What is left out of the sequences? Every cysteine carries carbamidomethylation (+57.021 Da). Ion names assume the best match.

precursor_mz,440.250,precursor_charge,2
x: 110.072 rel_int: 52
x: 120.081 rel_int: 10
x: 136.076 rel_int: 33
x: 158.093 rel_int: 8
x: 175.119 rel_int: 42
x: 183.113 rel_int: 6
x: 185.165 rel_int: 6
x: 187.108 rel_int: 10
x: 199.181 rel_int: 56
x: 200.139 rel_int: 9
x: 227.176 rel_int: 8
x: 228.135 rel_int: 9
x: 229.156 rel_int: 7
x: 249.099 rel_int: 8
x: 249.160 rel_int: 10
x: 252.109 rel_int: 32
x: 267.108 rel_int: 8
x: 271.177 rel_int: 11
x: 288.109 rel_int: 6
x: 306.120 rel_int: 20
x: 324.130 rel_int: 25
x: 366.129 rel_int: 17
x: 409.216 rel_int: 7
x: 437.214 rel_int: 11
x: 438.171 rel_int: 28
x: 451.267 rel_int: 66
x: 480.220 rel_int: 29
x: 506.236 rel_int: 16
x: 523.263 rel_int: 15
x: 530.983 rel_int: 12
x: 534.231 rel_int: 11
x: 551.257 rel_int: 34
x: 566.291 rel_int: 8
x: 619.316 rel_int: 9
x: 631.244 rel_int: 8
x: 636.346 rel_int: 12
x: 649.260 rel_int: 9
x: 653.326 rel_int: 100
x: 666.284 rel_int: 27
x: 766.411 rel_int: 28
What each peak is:
- 175.119: y1
- 451.267: y3
- 566.291: y4
- 653.326: y5
- 766.411: y6
- 227.176: b2
- 158.093: y1-NH3
- 271.177: y2-NH3
- 199.181: a2
- 366.129: int(SDY)
- 136.076: imm Y
Proposed peptide: LLSDYIR
Confidence: 99%
Modified residues: none
Elemental formula: C40H66N10O12
Share of listed intensity explained: 46%
Bonds covered: 5 of 6
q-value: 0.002
Measured neutral mass: 878.485 Da
Termini: one end was not made by the enzyme
Order not shown by the fragments: Y5-I6

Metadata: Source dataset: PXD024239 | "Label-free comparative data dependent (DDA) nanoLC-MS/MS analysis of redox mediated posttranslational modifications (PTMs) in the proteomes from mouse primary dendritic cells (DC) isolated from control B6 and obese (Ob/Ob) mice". Sampled organism(s): Mus musculus. The proteins had been digested by trypsin. The data come from Q Exactive HF.